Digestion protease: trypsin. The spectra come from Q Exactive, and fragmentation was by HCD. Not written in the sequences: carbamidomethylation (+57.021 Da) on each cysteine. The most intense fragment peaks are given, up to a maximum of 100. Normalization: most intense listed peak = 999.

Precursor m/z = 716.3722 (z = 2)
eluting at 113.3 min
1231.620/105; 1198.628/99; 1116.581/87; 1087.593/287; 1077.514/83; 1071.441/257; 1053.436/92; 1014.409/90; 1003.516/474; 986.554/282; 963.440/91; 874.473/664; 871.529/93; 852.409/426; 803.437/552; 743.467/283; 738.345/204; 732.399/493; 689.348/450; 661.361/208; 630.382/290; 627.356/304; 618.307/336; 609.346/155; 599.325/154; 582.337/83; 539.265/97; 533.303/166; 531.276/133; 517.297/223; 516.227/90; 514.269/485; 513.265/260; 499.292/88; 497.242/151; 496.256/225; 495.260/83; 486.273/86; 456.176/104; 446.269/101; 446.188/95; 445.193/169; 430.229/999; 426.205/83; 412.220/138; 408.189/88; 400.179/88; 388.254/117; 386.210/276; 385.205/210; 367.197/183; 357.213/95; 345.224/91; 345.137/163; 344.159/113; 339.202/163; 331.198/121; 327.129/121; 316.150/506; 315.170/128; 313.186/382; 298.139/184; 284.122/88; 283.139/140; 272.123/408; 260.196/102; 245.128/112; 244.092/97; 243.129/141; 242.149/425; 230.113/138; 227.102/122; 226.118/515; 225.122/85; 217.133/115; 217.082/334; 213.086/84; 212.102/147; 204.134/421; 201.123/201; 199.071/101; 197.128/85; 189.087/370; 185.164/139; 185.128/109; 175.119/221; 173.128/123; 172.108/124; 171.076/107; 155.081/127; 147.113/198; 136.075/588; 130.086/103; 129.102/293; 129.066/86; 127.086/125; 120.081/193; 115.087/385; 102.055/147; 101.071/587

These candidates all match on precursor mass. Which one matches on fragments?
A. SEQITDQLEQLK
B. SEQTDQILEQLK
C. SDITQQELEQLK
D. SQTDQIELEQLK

Option B. Matched ions (b and y): 8 for A, 12 for B, 7 for C and 5 for D.

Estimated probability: 0.99
Fragment matches: 101.071 -> immonium Q, 102.055 -> immonium E, 129.102 -> y1-H2O, 130.086 -> y1-NH3, 147.113 -> y1, 189.087 -> a2, 199.071 -> b2-H2O, 217.082 -> b2, 260.196 -> y2, 327.129 -> b3-H2O, 345.137 -> b3, 388.254 -> y3, 446.188 -> b4, 499.292 -> y4-H2O, 517.297 -> y4, 599.325 -> y10-H2O^2+, 630.382 -> y5, 743.467 -> y6, 871.529 -> y7, 986.554 -> y8, 1087.593 -> y9, 1198.628 -> y10-NH3